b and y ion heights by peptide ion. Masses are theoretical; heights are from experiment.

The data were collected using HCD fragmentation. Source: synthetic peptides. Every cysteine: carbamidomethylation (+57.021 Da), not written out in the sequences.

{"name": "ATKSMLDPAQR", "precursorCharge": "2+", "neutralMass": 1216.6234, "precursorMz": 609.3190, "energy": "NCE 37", "peaks": {"471.267": [100, "y4"], "917.451": [30, "y8"], "830.419": [10, "y7"], "175.119": [9, "y1"], "699.378": [9, "y6"], "1045.546": [6, "y9"], "586.294": [5, "y5"], "388.219": [4, "b4"], "173.092": [3, "b2"], "523.277": [3, "y9(2+)"], "301.187": [2, "b3"], "747.371": [1, "b7"], "519.260": [1, "b5"], "303.178": [1, "y2"]}}

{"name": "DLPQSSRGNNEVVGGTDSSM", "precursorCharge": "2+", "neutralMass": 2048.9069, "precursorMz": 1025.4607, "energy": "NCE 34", "peaks": {"1198.545": [100, "b11"], "1297.613": [69, "b12"], "535.255": [63, "b10(2+)"], "1396.682": [59, "b13"], "1069.502": [55, "b10"], "237.090": [44, "y2"], "654.240": [43, "y7"], "753.308": [38, "y8"], "150.058": [25, "y1"], "784.395": [23, "b7"], "324.122": [18, "y3"], "955.459": [15, "b9"], "229.118": [13, "b2"], "911.405": [12, "y18(2+)"], "599.776": [12, "b11(2+)"], "1453.703": [10, "b14"], "439.149": [10, "y4"], "649.310": [10, "b12(2+)"], "540.197": [10, "y5"], "597.218": [7, "y6"], "1510.724": [7, "b15"], "727.355": [5, "b14(2+)"], "852.377": [4, "y9"], "541.262": [4, "b5"], "698.844": [4, "b13(2+)"], "454.230": [3, "b4"]}}

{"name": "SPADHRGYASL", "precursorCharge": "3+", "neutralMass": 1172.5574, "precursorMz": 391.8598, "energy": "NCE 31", "peaks": {"132.102": [100, "y1"], "442.704": [68, "b8(2+)"], "478.223": [60, "b9(2+)"], "185.092": [48, "b2"], "219.134": [36, "y2"], "361.172": [23, "b7(2+)"], "256.129": [18, "b3"], "371.156": [14, "b4"], "884.401": [13, "b8"], "110.071": [10, "imm. H"], "521.739": [8, "b10(2+)"], "955.438": [8, "b9"], "721.338": [6, "b7"], "803.416": [6, "y7"]}}